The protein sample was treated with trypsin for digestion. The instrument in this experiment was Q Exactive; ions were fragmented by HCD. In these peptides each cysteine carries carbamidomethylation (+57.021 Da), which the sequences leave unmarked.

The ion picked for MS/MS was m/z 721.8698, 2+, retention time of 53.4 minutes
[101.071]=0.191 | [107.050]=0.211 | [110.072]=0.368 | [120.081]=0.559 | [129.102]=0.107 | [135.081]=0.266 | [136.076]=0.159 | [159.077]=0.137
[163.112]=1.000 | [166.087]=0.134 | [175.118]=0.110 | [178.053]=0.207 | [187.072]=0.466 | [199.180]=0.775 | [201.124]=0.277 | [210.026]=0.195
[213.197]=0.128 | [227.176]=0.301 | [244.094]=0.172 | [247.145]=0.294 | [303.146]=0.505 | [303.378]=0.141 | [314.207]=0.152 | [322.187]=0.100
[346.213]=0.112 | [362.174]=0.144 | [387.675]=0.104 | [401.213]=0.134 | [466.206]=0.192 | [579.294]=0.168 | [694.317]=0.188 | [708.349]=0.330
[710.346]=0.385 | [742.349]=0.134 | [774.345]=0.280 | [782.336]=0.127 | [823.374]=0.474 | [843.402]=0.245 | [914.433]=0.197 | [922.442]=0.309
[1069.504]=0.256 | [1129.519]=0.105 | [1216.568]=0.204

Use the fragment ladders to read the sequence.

The precursor ion (m/z 721.8698, charge 2+) has a neutral mass of 1441.725 Da.

y-ion ladder, read starting at the C-terminus, from H2O plus a proton (19.018):
y1 166.087: +147.069 = F
y2 303.146: +137.059 = H
y3 466.206: +163.060 = Y
y4 579.294: +113.088 = L/I
y5 742.349: +163.055 = Y
y6 843.402: +101.053 = T
y7 914.433: +71.031 = A
y9 1129.519: +215.086 = a mass that would fit N + T, or Q + S
y10 1216.568: +87.049 = S
Remaining mass between the last y ion and MH+: 226.16 = a mass that would fit L/I + L/I

From the N-terminus, the b series, with one proton (1.007) as its origin:
b2 227.176: +226.169 = a mass that would fit L/I + L/I
b3 314.207: +87.031 = S

Result: (226.169 Da)S(215.086 Da)ATYLYHF, incomplete where a mass is shown. L = Leu or Ile.

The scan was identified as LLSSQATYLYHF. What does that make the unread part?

226.169: LL, 226.168 by calculation
215.086: SQ, 215.091 by calculation
Peptide mass: 1441.724 Da (calculated).

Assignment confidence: near certain
Peaks accounted for: [(101.071, "immonium Q"), (110.072, "immonium H"), (120.081, "immonium F"), (136.076, "immonium Y"), (166.087, "y1"), (199.180, "a2"), (227.176, "b2"), (303.146, "y2"), (314.207, "b3"), (466.206, "y3"), (579.294, "y4"), (742.349, "y5"), (843.402, "y6"), (914.433, "y7"), (1129.519, "y9"), (1216.568, "y10")]